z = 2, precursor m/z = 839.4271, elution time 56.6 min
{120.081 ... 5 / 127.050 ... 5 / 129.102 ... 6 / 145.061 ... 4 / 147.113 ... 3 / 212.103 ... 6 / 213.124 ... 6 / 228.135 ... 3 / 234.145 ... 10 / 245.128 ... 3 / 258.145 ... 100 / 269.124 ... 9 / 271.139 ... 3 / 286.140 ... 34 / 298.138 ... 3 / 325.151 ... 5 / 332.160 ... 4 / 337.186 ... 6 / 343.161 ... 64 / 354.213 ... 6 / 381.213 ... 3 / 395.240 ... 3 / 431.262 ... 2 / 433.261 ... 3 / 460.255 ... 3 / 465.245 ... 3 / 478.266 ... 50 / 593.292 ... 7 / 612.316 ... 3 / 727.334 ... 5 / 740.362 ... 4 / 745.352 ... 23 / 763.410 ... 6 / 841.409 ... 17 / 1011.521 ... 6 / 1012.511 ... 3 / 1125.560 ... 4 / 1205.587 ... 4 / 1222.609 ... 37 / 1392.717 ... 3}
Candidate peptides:
1) [Carbamidomethyl]-DIGLPNGLTFDPFSK, leaning, 65%
Observed mass: 1676.840 Da
Explained peaks:
* 258.15 = a2
* 343.16 = b3
* 478.27 = y4
* 1222.61 = y11
* 286.14 = b2
* 841.41 = y7
* 234.15 = y2
* 269.12 = internal-PNG
* 593.29 = y5
* 1011.52 = y9
* 129.10 = y1-H2O
* 212.10 = internal-PN
* 325.15 = b3-H2O
* 120.08 = F immonium
* 332.16 = internal-PFS
* 740.36 = y6
* 1205.59 = y11-NH3
* 145.06 = a1
* 1125.56 = y10
* 381.21 = y3
* 245.13 = internal-PF
* 460.26 = y4-H2O
* 1392.72 = y13
* 147.11 = y1

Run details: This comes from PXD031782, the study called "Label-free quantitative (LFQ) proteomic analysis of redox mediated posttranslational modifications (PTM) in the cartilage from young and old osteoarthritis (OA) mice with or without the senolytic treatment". This one is from Mus musculus. The study asks whether intra-articular senolytic treatment (UBX0101, a p53/MDM2 interaction inhibitor) changes oxidative post-translational modifications (advanced glycation and lipoxidation end products) and protein abundance in knee joint cartilage of young and aged mice with surgically induced osteoarthritis. Young (10 week) and aged (19 month) male mice received anterior cruciate ligament transection and then vehicle or UBX0101 injections, and cartilage proteins were analysed by label-free proteomics. Proteins were digested with trypsin. Spectra from Q Exactive HF.